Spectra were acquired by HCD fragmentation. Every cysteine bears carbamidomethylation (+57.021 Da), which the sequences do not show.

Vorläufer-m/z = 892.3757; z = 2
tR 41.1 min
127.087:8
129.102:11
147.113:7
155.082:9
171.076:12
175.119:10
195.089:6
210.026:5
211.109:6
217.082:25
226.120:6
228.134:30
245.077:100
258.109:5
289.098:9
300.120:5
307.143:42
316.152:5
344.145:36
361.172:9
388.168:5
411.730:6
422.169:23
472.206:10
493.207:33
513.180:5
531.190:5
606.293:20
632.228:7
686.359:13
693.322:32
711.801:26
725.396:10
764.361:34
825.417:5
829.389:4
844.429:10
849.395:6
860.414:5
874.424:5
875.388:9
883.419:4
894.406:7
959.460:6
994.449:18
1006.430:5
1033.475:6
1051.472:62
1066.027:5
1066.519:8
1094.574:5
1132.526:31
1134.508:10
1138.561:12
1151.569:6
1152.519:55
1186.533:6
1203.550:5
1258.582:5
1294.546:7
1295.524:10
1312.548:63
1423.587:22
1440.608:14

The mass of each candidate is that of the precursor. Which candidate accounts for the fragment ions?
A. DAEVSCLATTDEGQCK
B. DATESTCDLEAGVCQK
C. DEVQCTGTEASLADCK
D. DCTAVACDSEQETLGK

(C)
Matched b and y fragment ions: 2 for A, 1 for B, 16 for C and 1 for D.

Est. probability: 0.99
Annotated peaks: 147.113 (y1), 307.143 (y2), 422.169 (y3), 493.207 (y4), 606.293 (y5), 693.322 (y6), 764.361 (y7), 994.449 (y9), 1051.472 (y10), 1152.519 (y11), 1312.548 (y12), 1440.608 (y13), 245.077 (b2), 344.145 (b3), 472.206 (b4), 632.228 (b5), 129.102 (y1-H2O), 875.388 (y8-H2O), 1134.508 (y11-H2O), 1294.546 (y12-H2O), 1295.524 (y12-NH3), 1423.587 (y13-NH3), 711.801 (y13-H2O²⁺), 217.082 (a2), 316.152 (a3), 228.134 (int(VQ)), 289.098 (int(QC))